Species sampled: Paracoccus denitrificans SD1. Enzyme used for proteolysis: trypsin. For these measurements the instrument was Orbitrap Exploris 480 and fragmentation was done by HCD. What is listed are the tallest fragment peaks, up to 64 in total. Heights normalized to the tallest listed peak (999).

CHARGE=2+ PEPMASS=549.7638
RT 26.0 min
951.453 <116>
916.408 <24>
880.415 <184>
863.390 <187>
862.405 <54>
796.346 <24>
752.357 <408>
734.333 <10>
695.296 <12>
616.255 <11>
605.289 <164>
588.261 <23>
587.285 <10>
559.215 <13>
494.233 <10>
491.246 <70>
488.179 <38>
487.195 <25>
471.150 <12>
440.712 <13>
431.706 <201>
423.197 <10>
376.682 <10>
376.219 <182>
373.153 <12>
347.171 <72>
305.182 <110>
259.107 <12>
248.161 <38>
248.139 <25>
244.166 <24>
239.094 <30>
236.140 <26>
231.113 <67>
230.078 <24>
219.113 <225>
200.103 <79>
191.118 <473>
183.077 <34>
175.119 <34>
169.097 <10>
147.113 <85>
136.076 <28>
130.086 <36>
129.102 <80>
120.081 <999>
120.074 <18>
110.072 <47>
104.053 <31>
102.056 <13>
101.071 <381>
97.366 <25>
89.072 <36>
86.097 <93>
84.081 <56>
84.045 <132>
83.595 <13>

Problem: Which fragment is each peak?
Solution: Q-NH3 immonium 84.045, K-NH3 immonium 84.081, Q immonium 101.071, F immonium 120.081, y1-H2O+ 129.102, y1-NH3+ 130.086, y1+ 147.113, a2+ 191.118, int. AQ 200.103, b2+ 219.113, int. ND 230.078, y2+ 248.161, y3+ 305.182, b3+ 347.171, y4+ 376.219, y7++ 376.682, y8-H2O++ 431.706, y8++ 440.712, y5+ 491.246, y6-NH3+ 588.261, y6+ 605.289, y7+ 752.357, y8-H2O+ 862.405, y8-NH3+ 863.390, y8+ 880.415, y9+ 951.453

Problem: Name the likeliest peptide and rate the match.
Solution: FAQFNDAGTK 0.99

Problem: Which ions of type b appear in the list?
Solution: b2 and b3.

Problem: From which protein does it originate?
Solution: 40-residue YVTN family beta-propeller repeat protein (Pden_0027, A1AY00), residues 183 to 192.